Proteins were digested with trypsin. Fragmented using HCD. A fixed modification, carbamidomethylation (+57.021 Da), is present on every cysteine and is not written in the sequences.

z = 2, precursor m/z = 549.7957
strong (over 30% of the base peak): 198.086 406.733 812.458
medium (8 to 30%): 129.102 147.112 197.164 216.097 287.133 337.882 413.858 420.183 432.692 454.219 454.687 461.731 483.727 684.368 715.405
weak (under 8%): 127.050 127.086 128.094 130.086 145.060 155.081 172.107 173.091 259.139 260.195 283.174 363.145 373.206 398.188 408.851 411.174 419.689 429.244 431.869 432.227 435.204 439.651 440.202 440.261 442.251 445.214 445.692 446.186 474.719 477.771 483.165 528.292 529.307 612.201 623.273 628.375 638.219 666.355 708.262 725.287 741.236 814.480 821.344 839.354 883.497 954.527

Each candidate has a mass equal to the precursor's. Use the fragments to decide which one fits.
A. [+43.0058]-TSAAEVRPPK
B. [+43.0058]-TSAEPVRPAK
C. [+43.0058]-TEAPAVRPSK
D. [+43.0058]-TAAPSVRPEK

D fits best.

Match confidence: firm
Peak labels: 129.102 = y1-H2O+; 130.086 = y1-NH3+; 145.060 = b1+; 147.112 = y1+; 198.086 = b2-H2O+; 216.097 = b2+; 259.139 = a3+; 287.133 = b3+; 373.206 = y3+; 406.733 = y7++; 440.261 = int. PSVR; 442.251 = y8++; 477.771 = y9++; 529.307 = y4+; 628.375 = y5+; 666.355 = int. PSVRPE; 715.405 = y6+; 812.458 = y7+; 883.497 = y8+; 954.527 = y9+